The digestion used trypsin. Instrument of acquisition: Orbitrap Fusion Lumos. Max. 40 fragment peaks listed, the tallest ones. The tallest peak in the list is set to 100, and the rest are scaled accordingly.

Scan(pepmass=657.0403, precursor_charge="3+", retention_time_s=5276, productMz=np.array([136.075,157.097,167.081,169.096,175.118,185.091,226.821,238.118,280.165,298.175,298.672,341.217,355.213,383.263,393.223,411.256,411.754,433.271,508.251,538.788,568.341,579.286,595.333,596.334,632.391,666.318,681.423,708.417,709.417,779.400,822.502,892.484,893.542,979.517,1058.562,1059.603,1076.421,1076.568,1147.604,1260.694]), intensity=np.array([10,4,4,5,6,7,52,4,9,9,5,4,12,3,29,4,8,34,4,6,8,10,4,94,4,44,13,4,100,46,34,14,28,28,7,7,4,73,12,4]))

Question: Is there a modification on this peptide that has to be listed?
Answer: Yes: a TMTpro tag on the N-terminus.

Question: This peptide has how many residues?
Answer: The peptide has 15 residues.

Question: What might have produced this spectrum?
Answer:
* [TMTpro]-QYLIAPSILSADFAR	99%

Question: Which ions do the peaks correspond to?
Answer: 175.118 -> y(1), 393.223 -> y(3), 508.251 -> y(4), 579.286 -> y(5), 666.318 -> y(6), 779.400 -> y(7), 892.484 -> y(8), 979.517 -> y(9), 1076.568 -> y(10), 538.788 -> y(10)++, 1147.604 -> y(11), 1260.694 -> y(12), 433.271 -> b(1), 596.334 -> b(2), 709.417 -> b(3), 822.502 -> b(4), 893.542 -> b(5), 1058.562 -> y(10)-H2O, 1059.603 -> b(7)-H2O, 568.341 -> a(2), 681.423 -> a(3), 157.097 -> internal PS-CO, 167.081 -> internal PS-H2O, 169.096 -> internal AP, 185.091 -> internal PS, 280.165 -> internal PSI-H2O, 298.175 -> internal PSI, 411.256 -> internal PSIL, 136.075 -> imm Y

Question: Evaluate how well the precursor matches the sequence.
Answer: Theoretical m/z = 657.0408, thus error = -0.7 ppm.

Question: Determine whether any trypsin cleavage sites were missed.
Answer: No missed sites.

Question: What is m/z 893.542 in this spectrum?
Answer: m/z 893.542: b(5), the first 5 residues (QYLIA), charge 1+.

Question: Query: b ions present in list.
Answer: b1, b2, b3, b4 and b5.